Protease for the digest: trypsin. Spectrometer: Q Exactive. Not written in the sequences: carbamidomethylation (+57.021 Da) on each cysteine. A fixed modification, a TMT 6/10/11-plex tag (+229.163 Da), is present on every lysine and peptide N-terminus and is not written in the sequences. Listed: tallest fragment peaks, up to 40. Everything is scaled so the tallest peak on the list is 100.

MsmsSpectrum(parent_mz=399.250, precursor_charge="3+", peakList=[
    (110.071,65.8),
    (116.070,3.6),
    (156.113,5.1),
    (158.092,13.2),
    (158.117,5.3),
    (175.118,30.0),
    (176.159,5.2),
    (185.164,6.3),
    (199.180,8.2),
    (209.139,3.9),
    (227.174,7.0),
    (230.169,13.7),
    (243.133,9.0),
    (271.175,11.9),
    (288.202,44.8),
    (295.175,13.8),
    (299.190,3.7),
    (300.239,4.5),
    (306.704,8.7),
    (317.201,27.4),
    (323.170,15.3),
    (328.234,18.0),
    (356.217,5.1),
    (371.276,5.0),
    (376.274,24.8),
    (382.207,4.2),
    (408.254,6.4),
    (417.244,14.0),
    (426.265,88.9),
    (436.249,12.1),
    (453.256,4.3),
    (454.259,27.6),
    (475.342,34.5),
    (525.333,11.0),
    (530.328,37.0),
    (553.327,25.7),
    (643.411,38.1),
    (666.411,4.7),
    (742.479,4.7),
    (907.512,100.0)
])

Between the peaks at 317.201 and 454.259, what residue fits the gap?
They sit 137.058 apart, and that matches histidine (H) (residue mass 137.059).

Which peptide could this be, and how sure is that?
SHVLLELR
How sure: very strong, 99%

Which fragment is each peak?
426.265 = a2 | 110.071 = imm. H | 288.202 = y2 | 643.411 = y5 | 530.328 = y4 | 175.118 = y1 | 454.259 = b2 | 317.201 = b1 | 553.327 = b3 | 417.244 = y3 | 230.169 = intact tag | 158.092 = y1-NH3 | 436.249 = b2-H2O | 271.175 = y2-NH3 | 525.333 = a3 | 243.133 = internal LE | 199.180 = internal LL-CO | 227.174 = internal LL | 356.217 = internal LLE | 742.479 = y6 | 666.411 = b4

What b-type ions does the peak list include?
b1, b2, b3 and b4.

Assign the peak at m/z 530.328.
You are looking at y4 at m/z 530.328, which corresponds to the last 4 residues (LELR), charge 1+.